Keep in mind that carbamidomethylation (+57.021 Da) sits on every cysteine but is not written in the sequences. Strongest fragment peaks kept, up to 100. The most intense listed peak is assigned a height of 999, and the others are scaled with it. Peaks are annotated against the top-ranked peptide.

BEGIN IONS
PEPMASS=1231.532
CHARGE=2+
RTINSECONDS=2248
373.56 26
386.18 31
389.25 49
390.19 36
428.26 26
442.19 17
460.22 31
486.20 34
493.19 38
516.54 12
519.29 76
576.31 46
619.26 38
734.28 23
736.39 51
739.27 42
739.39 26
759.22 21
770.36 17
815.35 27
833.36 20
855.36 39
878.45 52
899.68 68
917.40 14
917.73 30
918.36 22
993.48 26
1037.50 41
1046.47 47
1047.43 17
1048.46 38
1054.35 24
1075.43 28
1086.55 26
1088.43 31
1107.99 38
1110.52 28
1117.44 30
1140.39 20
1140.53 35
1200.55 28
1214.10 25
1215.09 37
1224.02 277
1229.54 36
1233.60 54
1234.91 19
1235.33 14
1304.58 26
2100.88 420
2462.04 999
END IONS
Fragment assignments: 736.39 (y6) | 878.45 (y8) | 993.48 (y9) | 1140.53 (y10) | 815.35 (y15++) | 2100.88 (y19) | 619.26 (b5) | 734.28 (b6) | 833.36 (b7) | 2462.04 (parent)
Candidate peptides:
#1 TM[Oxidation]IPCDVTDDASM[Oxidation]DAAFAEIEK (confidence 0.90)
Mods: oxidation on M2 and oxidation on M13
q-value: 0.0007
Source protein: Enoyl-[acyl-carrier-protein] reductase [NADH] (fabI, A0A0H3CEH0)
Location: 68-89
Taxon: Caulobacter vibrioides
Measured neutral mass: 2461.049 Da
Order not fixed by the main ion series: T1-I3, P4-C5, T8-S12, F17-K22

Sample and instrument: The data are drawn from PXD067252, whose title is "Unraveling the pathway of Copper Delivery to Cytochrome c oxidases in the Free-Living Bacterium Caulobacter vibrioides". Sampled organism(s): Caulobacter vibrioides NA1000. Sample details: strain: NA1000; material: whole cells. Proteolytic enzyme: trypsin. Measurements were performed with timsTOF Pro as the instrument.